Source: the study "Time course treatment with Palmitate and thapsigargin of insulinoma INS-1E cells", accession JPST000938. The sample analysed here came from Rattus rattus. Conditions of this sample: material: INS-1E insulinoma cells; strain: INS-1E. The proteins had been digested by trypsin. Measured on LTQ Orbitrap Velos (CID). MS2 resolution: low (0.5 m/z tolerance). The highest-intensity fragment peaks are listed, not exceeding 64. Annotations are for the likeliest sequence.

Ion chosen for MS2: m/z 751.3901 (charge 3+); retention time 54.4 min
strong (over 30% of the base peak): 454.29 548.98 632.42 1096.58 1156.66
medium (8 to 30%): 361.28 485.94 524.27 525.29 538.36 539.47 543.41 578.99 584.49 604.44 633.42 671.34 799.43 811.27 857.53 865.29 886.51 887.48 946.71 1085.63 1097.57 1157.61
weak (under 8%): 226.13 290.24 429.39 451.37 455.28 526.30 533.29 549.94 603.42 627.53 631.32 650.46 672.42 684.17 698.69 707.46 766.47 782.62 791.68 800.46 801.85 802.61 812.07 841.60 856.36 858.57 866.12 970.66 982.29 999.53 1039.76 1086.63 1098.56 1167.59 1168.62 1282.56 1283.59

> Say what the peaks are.
mz,ion
290.24,y2 +DR
361.28,y3 +A
524.27,y4 +Y
671.34,y5 +F
799.43,y6 +Q
886.51,y7 +S
999.53,y8 +I
1096.58,y9 +P
548.98,y9^2
1167.59,y10 +A
584.49,y10^2
1282.56,y11 +D
811.27,y14^2 +PQL
533.29,b3 +[iTRAQ8plex]-GGN
632.42,b4 +V
857.53,b6 +PQ
970.66,b7 +L
485.94,b7^2
1085.63,b8 +D
543.41,b8^2
1156.66,b9 +A
578.99,b9^2
627.53,b10^2 +P
684.17,b11^2 +I
791.68,b13^2 +SQ
865.29,b14^2 +F
946.71,b15^2 +Y
982.29,b16^2 +A
1039.76,b17^2 +D
604.44,a4
633.42,b4 isotope
672.42,y5 isotope
800.46,y6 isotope
858.57,b6 isotope
887.48,y7 isotope
1086.63,b8 isotope
1097.57,y9 isotope
1157.61,b9 isotope
1168.62,y10 isotope
1283.59,y11 isotope

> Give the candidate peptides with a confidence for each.
[iTRAQ8plex]-GGNVPQLDAPISQFYADR
How sure: 0.99

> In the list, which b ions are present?
b3, b4, b6, b7, b8, b9, b10, b11, b13, b14, b15, b16 and b17.

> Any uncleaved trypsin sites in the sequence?
Zero.

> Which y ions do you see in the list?
y2, y3, y4, y5, y6, y7, y8, y9, y10, y11 and y14.

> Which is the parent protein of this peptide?
Calcium dependent secretion activator (Cadps, A0A8I6B2G7, Rattus norvegicus), residues 640 to 657.